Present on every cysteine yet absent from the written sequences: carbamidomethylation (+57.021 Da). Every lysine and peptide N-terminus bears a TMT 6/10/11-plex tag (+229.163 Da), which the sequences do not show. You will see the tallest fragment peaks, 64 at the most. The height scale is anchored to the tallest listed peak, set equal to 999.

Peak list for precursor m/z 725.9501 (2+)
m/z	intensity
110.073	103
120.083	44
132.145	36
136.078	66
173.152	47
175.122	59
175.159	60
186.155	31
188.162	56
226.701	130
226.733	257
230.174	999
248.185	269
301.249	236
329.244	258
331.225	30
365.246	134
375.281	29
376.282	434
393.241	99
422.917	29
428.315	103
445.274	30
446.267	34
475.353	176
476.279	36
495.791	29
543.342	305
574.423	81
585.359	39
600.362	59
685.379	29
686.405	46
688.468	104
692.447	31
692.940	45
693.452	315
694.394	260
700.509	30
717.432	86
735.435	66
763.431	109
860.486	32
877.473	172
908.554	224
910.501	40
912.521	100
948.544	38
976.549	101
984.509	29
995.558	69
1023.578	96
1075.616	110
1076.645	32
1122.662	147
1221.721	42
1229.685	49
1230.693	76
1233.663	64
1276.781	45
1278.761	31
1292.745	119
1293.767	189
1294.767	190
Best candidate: VVDGYNVVK [99%]
PTMs: only the fixed ones
Precursor error: +17.9 ppm
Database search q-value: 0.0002
Species: Arabidopsis thaliana
Ions assigned: 376.282 y1 +K; 475.353 y2 +V; 574.423 y3 +V; 688.468 y4 +N; 908.554 y6 +GY; 1023.578 y7 +D; 1122.662 y8 +V; 329.244 b1 +V; 428.315 b2 +V; 543.342 b3 +D; 600.362 b4 +G; 763.431 b5 +Y; 877.473 b6 +N; 976.549 b7 +V; 1075.616 b8 +V; 446.267 y6-NH3++; 301.249 a1; 735.435 a5; 948.544 a7; 717.432 parent-NH3++; 136.078 imm. Y; 230.174 whole tag

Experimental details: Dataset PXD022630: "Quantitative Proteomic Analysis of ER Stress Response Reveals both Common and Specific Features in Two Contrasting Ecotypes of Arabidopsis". Taxon: Arabidopsis thaliana. Proteolysis: trypsin. Fragment spectra were generated by HCD and measured on Q Exactive.